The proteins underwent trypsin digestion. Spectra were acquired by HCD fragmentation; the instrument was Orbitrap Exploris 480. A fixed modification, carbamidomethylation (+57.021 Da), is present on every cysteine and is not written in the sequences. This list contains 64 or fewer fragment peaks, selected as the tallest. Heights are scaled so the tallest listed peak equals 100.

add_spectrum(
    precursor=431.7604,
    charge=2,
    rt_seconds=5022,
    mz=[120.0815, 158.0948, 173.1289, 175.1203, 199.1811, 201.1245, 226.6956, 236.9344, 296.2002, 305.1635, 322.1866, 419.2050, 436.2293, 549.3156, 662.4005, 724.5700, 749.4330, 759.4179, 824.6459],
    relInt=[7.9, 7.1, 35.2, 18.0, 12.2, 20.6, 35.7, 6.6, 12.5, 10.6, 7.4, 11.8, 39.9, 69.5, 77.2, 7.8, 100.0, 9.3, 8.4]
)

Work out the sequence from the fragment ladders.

The 2+ precursor ion, m/z 431.7604, has neutral mass 861.506 Da.

For the y series, read from the C-terminus and start from water plus a proton (19.018):
y1 175.1203: +156.1025 = R
y2 322.1866: +147.0663 = F
y3 436.2293: +114.0427 = N
y4 549.3156: +113.0863 = L/I
y5 662.4005: +113.0849 = L/I
y6 749.4330: +87.0325 = S
Remainder from the last y ion to MH+: 113.08 = L/I

The peptide in the match is LSLINFR, at 861.507 Da by calculation. Note that the steps do not separate L from I.

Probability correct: 0.99
Peak labels: 120.08 = imm F, 158.09 = y(1)-NH3, 173.13 = a(2), 175.12 = y(1), 201.12 = b(2), 296.20 = b(3)-H2O, 305.16 = y(2)-NH3, 322.19 = y(2), 419.21 = y(3)-NH3, 436.23 = y(3), 549.32 = y(4), 662.40 = y(5), 749.43 = y(6)